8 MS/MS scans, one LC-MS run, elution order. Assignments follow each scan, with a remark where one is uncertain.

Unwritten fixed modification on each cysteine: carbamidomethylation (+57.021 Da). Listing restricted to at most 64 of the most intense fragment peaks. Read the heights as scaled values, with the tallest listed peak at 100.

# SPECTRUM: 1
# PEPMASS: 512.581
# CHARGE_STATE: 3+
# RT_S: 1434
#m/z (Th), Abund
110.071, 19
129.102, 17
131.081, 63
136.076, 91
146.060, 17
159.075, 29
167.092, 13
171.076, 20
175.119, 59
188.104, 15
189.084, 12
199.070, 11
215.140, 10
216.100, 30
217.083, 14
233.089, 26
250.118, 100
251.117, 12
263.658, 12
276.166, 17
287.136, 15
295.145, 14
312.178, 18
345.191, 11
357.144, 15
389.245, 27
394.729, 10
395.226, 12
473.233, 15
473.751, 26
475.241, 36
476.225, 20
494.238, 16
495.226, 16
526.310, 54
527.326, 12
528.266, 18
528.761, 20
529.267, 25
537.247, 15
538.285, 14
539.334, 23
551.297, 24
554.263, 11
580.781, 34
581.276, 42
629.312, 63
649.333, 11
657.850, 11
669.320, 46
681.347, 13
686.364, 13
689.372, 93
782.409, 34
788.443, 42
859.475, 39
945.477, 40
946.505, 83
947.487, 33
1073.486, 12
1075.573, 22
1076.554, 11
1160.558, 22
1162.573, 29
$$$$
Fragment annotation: 175.119 is y1 +R, 276.166 is y2 +T, 389.245 is y3 +L, 526.310 is y4 +H, 263.658 is y4++, 689.372 is y5 +Y, 345.191 is y5++, 788.443 is y6 +V, 394.729 is y6++, 859.475 is y7 +A, 946.505 is y8 +S, 473.751 is y8++, 1075.573 is y9 +E, 538.285 is y9++, 1162.573 is y10 +S, 159.075 is b2 +SA, 529.267 is y9-H2O++, 357.144 is b4-NH3, 131.081 is a2, 199.070 is internal-SE-H2O, 215.140 is internal-LT, 217.083 is internal-SE, 287.136 is internal-ANT, 110.071 is imm(H), 136.076 is imm(Y)
Matches:
- SANTSESAVYHLTR: 0.90
Mods: none
Bonds covered: 11 of 13

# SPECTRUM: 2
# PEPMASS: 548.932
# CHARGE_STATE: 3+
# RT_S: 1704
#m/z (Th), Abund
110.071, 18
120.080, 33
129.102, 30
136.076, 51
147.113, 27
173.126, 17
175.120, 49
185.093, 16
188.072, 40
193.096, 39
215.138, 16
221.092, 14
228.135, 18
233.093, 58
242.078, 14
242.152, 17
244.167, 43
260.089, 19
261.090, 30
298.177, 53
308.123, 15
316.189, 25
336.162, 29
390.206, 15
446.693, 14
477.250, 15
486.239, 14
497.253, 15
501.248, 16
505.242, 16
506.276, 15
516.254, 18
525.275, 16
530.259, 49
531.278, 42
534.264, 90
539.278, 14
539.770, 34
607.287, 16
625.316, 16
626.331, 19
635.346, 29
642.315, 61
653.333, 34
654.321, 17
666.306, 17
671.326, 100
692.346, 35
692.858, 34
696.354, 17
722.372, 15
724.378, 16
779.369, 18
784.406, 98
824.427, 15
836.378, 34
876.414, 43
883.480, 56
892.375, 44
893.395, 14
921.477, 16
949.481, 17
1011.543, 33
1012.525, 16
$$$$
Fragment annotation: 175.120 is y1 +R, 477.250 is y5, 534.264 is y6 +G, 671.326 is y7 +H, 336.162 is y7++, 784.406 is y8 +L, 883.480 is y9 +V, 1011.543 is y10 +Q, 506.276 is y10++, 692.346 is y14++, 261.090 is b2 +ME, 516.254 is y6-H2O, 626.331 is y13-NH3++, 233.093 is a2, 242.078 is internal-DGS-H2O, 260.089 is internal-DGS, 110.071 is imm(H)
Matches:
- MEDGSLQVLHGGGTSR with an M+1 precursor: 0.99
Mods: none
Bonds covered: 8 of 15

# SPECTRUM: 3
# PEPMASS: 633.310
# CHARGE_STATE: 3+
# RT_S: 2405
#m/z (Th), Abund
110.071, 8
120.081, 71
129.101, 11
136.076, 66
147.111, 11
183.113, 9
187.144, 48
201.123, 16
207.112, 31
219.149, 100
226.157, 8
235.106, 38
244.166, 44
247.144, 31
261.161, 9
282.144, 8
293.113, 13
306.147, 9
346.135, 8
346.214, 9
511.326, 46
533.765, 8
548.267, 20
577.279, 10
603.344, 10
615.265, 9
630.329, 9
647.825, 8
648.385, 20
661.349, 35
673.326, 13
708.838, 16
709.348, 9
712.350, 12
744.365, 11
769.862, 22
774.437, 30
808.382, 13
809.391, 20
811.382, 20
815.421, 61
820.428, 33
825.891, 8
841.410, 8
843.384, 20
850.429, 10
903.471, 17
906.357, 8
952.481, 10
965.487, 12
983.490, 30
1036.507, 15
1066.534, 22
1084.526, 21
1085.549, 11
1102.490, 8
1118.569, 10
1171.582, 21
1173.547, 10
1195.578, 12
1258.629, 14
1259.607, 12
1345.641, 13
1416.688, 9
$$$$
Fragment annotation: 147.111 is y1 +K, 244.166 is y2 +P, 511.326 is y5 +PGL, 648.385 is y6 +H, 820.428 is y8 +GD, 983.490 is y9 +Y, 1084.526 is y10 +T, 1171.582 is y11 +S, 1258.629 is y12 +S, 1345.641 is y13 +S, 673.326 is y13++, 1416.688 is y14 +A, 708.838 is y14++, 744.365 is y15++ +A, 825.891 is y16++ +Y, 247.144 is b2 +FV, 129.101 is y1-H2O, 226.157 is y2-H2O, 965.487 is y9-H2O, 1066.534 is y10-H2O, 533.765 is y10-H2O++, 577.279 is y11-H2O++, 219.149 is a2, 207.112 is internal-YA-CO, 235.106 is internal-YA, 306.147 is internal-YAA, 110.071 is imm(H), 120.081 is imm(F), 136.076 is imm(Y)
Matches:
- FVYAASSSTYGDHPGLPK with an M+1 precursor: 0.99
Mods: none
Bonds covered: 13 of 17

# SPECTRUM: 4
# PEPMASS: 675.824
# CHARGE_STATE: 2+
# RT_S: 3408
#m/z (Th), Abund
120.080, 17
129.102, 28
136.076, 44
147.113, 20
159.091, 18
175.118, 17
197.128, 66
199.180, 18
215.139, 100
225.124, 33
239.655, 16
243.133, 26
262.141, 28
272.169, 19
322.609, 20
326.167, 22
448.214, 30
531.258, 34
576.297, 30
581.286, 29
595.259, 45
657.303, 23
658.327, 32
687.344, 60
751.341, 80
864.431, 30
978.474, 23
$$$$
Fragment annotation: 147.113 is y1 +K, 262.141 is y2 +D, 448.214 is y3 +W, 595.259 is y4 +M[Oxidation], 751.341 is y6 +GV, 864.431 is y7 +L, 978.474 is y8 +N, 243.133 is b2 +EL, 129.102 is y1-H2O, 531.258 is y4-CH4SO, 687.344 is y6-CH4SO, 225.124 is b2-H2O, 581.286 is b5-H2O, 215.139 is a2, 159.091 is imm(W)
Matches:
- ELENLGVM[Oxidation]WDK with an M+1 precursor: 0.98
Mods: oxidation on M8
Bonds covered: 8 of 10

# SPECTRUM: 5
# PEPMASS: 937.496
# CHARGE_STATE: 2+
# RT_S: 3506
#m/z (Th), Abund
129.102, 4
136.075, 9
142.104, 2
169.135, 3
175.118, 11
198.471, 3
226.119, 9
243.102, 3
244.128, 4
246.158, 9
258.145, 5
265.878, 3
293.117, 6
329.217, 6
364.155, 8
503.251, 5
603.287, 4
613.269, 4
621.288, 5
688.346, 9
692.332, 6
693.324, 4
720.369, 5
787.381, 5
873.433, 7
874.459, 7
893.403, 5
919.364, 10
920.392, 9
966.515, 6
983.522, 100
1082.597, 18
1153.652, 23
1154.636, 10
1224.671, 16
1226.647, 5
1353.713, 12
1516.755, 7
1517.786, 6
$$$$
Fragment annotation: 175.118 is y1 +R, 246.158 is y2 +A, 503.251 is y5 +GAE, 688.346 is y7 +GQ, 983.522 is y10 +PVV, 1082.597 is y11 +V, 1153.652 is y12 +A, 1224.671 is y13 +A, 1353.713 is y14 +E, 1516.755 is y15 +Y, 244.128 is b3 +VSG, 720.369 is b7, 966.515 is y10-NH3, 226.119 is b3-H2O, 258.145 is internal-SGL, 136.075 is imm(Y)
Matches:
- VSGLYEAAVPVVGQGAEAR with an M+1 precursor: 0.99
Mods: none
Bonds covered: 11 of 18

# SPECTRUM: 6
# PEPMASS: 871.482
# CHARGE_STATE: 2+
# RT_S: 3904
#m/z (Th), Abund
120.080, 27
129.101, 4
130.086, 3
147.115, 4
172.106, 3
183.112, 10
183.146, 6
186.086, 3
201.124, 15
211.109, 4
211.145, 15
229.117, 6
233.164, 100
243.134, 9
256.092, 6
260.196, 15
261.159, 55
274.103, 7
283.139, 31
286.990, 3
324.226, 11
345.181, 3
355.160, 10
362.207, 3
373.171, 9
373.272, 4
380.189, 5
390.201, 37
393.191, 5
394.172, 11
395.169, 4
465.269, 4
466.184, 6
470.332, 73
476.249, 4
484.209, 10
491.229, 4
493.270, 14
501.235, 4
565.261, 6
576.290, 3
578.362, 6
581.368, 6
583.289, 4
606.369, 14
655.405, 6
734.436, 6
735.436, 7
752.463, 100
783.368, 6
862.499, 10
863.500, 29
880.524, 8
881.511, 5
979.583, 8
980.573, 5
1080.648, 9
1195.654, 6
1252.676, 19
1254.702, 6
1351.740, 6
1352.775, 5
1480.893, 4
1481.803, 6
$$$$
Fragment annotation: 147.115 is y1 +K, 260.196 is y2 +L, 470.332 is y4 +PL, 655.405 is y6 +GQ, 752.463 is y7 +P, 880.524 is y8 +Q, 979.583 is y9 +V, 1080.648 is y10 +T, 1195.654 is y11 +D, 1252.676 is y12 +G, 1351.740 is y13 +V, 261.159 is b2 +FI, 390.201 is b3 +E, 129.101 is y1-H2O, 130.086 is y1-NH3, 581.368 is y5-NH3, 735.436 is y7-NH3, 863.500 is y8-NH3, 233.164 is a2, 362.207 is a3, 183.112 is internal-TV-H2O, 186.086 is internal-GQ, 201.124 is internal-TV, 211.145 is internal-PL, 229.117 is internal-EV, 243.134 is internal-IE, 256.092 is internal-GDT-H2O, 274.103 is internal-GDT, 283.139 is internal-QPG, 324.226 is internal-PLL, 373.171 is internal-VGDT, 380.189 is internal-PGQP, 120.080 is imm(F)
Matches:
- FIEVGDTVQPGQPLLK with an M+1 precursor: 0.99
Mods: none
Bonds covered: 12 of 15

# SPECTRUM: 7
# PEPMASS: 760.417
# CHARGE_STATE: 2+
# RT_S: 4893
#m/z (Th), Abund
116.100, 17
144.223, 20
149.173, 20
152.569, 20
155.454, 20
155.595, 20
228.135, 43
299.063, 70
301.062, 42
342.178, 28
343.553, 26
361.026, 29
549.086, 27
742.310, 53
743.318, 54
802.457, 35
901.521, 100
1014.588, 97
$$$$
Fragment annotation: 802.457 is y7, 901.521 is y8 +V, 1014.588 is y9 +I, 228.135 is b2 +LN, 342.178 is b3 +N
Matches:
- LNNYIVDLVQATR with an M+1 precursor: 0.90
Mods: none
Bonds covered: 5 of 12

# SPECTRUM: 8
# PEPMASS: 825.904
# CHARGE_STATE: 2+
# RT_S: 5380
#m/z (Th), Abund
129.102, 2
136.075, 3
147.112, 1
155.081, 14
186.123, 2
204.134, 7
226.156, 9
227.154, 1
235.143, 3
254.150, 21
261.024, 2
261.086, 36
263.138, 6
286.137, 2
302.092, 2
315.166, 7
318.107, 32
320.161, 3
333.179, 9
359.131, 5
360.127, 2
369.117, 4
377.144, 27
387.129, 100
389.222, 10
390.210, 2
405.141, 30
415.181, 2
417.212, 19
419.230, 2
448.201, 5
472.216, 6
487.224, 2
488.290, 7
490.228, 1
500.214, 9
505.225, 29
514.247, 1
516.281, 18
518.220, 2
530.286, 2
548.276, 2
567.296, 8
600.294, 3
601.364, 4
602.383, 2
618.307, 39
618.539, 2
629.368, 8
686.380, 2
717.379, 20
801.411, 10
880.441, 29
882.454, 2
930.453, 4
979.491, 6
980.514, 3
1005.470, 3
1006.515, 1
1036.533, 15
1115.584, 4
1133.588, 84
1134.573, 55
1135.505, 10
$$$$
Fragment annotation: 147.112 is y1 +K, 204.134 is y2 +G, 333.179 is y3 +E, 448.201 is y4 +D, 505.225 is y5 +G, 618.307 is y6 +L, 717.379 is y7 +V, 880.441 is y8 +Y, 1036.533 is y10 +GV, 1133.588 is y11 +P, 567.296 is y11++, 261.086 is b2 +YN[Ammonia-loss], 318.107 is b3 +G, 405.141 is b4 +S, 518.220 is b5 +L, 129.102 is y1-H2O, 186.123 is y2-H2O, 315.166 is y3-H2O, 600.294 is y6-H2O, 1115.584 is y11-H2O, 387.129 is b4-H2O, 500.214 is b5-H2O, 377.144 is a4, 490.228 is a5, 155.081 is internal-PG, 235.143 is internal-VY-CO, 254.150 is internal-PGV, 263.138 is internal-VY, 286.137 is internal-LGD, 320.161 is internal-GVY, 415.181 is internal-LGDE, 417.212 is internal-PGVY, 419.230 is internal-GVYV, 516.281 is internal-PGVYV, 629.368 is internal-PGVYVL, 136.075 is imm(Y)
Matches:
- YN[Ammonia-loss]GSLPGVYVLGDEGK: 0.70

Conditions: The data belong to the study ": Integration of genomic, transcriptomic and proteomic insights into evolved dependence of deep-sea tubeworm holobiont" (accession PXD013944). Metaproteomic profiling of the symbiont-bearing trophosome of a methane-seep tubeworm, integrated with symbiont genome and holobiont transcriptome data, to study host-symbiont interdependence. Trophosome tissue from three individuals served as replicates; there are no experimental treatment groups. Cleaved with trypsin. The instrument in this experiment was LTQ Orbitrap.